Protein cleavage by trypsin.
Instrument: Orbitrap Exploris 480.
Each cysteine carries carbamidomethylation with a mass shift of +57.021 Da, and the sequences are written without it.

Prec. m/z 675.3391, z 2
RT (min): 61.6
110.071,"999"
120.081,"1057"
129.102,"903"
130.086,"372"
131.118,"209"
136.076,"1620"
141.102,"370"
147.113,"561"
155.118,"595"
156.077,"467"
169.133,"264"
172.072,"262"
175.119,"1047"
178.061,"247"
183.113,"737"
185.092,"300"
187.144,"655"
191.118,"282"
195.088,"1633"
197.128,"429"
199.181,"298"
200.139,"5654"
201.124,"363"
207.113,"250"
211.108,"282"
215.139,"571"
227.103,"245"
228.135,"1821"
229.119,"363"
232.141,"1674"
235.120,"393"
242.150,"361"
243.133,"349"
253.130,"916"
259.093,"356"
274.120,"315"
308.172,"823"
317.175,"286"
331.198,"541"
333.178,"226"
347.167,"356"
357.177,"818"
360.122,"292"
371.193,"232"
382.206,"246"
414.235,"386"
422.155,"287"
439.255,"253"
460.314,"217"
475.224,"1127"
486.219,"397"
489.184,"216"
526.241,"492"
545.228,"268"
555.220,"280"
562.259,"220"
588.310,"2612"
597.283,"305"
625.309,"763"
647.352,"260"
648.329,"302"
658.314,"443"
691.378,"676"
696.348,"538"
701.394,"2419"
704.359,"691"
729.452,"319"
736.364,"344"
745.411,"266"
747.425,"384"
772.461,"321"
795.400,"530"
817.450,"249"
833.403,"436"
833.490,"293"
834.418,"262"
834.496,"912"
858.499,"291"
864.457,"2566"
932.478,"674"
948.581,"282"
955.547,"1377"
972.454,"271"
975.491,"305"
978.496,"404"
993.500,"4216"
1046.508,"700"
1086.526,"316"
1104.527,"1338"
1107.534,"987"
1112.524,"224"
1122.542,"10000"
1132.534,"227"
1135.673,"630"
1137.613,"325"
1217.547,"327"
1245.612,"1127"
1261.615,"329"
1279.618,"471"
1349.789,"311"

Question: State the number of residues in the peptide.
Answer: 11 residues.

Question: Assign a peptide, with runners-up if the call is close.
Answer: NIEEYLLQDGR (99%)

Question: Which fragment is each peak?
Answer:
imm. Y	136.076
y(1)	175.119
a(2)	200.139
b(2)-NH3	211.108
int IE-CO	215.139
b(2)	228.135
y(2)	232.141
int LQ	242.150
int IE	243.133
int EE	259.093
y(3)	347.167
b(3)	357.177
int EEY	422.155
y(4)	475.224
b(4)	486.219
y(5)	588.310
y(6)	701.394
y(7)	864.457
y(8)-H2O	975.491
y(8)	993.500
y(9)-H2O	1104.527
y(9)	1122.542
Probable co-eluting peptide: GHIPGAYHVPSYPM(+15.99)DTPELEQVLK [z=4] - y(1) 147.113, b(2) 195.088, b(3) 308.172, b(7) 696.348, y(6) 729.452, b(8) 833.403, b(9) 932.478, y(8) 955.547, b(12) 1279.618